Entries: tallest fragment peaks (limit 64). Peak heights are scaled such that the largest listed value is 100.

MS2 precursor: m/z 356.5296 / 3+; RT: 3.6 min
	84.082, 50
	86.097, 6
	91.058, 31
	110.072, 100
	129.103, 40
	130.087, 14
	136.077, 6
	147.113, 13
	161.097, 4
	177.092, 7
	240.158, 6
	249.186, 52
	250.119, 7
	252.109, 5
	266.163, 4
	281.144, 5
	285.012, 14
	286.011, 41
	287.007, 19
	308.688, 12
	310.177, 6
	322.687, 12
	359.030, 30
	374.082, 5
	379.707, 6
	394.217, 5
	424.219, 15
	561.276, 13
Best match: HKGALHNYK
Conf.: secure, 99%
Modified residues: none | Error: -0.2 ppm | Bonds covered: 6 of 8 | Protein: Complement C5 (C5, P01031) | Protein positions: 1319-1327 | Observed mass: 1066.567 Da | Residues whose order the peaks leave open: H1-K2, G3-A4
Peak identities:
	84.082, 50 = Imm-K-NH3
	86.097, 6 = Imm-L/I
	91.058, 31 = ?
	110.072, 100 = Imm-H
	129.103, 40 = y1-H2O
	130.087, 14 = y1-NH3
	136.077, 6 = Imm-Y
	147.113, 13 = y1
	161.097, 4 = ?
	177.092, 7 = ?
	240.158, 6 = ?
	249.186, 52 = ?
	250.119, 7 = ?
	252.109, 5 = ?
	266.163, 4 = b2
	281.144, 5 = y4++
	285.012, 14 = ?
	286.011, 41 = ?
	287.007, 19 = ?
	308.688, 12 = ?
	310.177, 6 = y2
	322.687, 12 = b6++
	359.030, 30 = ?
	374.082, 5 = ?
	379.707, 6 = b7++
	394.217, 5 = b4
	424.219, 15 = y3
	561.276, 13 = y4

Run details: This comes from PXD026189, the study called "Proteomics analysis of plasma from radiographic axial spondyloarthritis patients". The biological source of the sample is Homo sapiens. Protease used: trypsin. Tandem mass spectra were obtained on Q Exactive HF.